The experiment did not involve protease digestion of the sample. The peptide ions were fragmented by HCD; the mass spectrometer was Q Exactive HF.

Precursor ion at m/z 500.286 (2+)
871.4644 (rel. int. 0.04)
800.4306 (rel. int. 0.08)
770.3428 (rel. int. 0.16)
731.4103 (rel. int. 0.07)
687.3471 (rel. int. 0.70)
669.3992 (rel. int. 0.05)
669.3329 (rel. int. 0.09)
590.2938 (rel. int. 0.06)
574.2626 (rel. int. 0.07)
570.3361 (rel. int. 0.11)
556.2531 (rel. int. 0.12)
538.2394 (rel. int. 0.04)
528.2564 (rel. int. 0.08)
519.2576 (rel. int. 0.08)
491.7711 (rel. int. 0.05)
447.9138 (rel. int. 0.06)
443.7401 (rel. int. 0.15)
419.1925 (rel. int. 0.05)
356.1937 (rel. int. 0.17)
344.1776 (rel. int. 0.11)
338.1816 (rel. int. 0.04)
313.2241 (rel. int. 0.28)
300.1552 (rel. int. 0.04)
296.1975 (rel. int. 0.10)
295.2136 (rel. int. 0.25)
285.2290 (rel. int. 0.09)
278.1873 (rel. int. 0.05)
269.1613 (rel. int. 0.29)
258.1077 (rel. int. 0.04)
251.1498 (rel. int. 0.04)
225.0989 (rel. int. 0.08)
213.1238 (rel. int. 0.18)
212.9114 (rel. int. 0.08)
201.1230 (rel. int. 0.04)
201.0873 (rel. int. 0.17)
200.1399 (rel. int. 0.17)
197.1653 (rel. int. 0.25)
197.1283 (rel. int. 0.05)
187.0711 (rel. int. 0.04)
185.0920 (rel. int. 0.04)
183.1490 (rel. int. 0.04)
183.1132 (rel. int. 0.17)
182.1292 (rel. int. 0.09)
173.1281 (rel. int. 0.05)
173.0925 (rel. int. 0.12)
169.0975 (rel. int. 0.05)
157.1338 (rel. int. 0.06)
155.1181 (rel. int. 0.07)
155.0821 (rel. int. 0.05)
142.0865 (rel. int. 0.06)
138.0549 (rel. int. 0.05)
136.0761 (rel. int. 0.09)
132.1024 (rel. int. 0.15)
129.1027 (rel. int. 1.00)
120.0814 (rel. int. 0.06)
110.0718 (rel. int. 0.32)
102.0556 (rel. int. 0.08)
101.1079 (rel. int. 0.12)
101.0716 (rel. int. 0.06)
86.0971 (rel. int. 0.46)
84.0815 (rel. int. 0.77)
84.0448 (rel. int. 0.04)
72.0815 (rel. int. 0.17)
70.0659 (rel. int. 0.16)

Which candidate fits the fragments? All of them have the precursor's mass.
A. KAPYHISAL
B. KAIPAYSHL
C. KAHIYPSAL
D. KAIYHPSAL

B
b and y ions matched: 4 for A, 12 for B, 4 for C and 7 for D.

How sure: 0.99
Assignments:
immonium K-17 84.08
y(6) 687.35
immonium L/I 86.10
immonium H 110.07
y(2) 269.16
b(3) 313.22
b(3)-18 295.21
b(2) 200.14
b(2)-17 183.11
y(3) 356.19
immonium P 70.07
y(1) 132.10
a(1) 101.11
PAYSH internal 556.25
y(6)^2 344.18
b(3)-17 296.20
immonium Y 136.08
b(2)-18 182.13
a(3) 285.23
y(6)-18 669.33
y(7) 800.43
y(4) 519.26
SH internal 225.10
b(7) 731.41
y(5) 590.29
prec-17^2 491.77
PA internal 169.10
PAYS internal 419.19
b(4)-17^2 197.13
y(8) 871.46
y(3)-18 338.18
y(2)-18 251.15